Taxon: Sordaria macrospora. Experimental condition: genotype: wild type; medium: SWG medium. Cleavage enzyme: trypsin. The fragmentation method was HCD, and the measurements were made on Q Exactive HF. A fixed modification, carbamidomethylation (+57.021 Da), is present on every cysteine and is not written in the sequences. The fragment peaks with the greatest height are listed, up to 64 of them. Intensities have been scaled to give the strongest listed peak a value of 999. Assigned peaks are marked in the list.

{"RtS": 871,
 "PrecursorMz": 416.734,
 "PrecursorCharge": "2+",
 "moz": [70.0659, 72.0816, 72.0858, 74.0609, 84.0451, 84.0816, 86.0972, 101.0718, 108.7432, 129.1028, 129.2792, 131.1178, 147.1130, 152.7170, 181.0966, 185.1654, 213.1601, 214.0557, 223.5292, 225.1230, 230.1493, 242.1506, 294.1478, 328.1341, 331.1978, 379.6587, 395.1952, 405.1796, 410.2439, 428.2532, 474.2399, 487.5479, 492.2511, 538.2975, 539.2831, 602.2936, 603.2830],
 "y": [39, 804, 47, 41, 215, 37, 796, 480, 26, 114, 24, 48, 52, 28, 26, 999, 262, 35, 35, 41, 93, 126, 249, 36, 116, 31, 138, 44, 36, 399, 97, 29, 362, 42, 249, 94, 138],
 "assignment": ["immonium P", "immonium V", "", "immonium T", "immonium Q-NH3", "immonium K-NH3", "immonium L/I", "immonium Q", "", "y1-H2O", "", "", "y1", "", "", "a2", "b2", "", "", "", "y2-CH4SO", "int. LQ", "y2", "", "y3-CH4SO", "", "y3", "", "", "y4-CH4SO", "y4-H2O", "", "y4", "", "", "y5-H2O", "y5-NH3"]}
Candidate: VLQPTM[Oxidation]K [very high]
Modifications: oxidation on M6; Formula: C36H65N9O11S; Calculated mass: 831.4524 Da; Explained intensity: 88%; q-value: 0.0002; From protein: inositol-3-phosphate synthase (SMACR_06543, A0A8S8ZXD5); Organism: Sordaria macrospora; Precursor neutral mass: 831.453 Da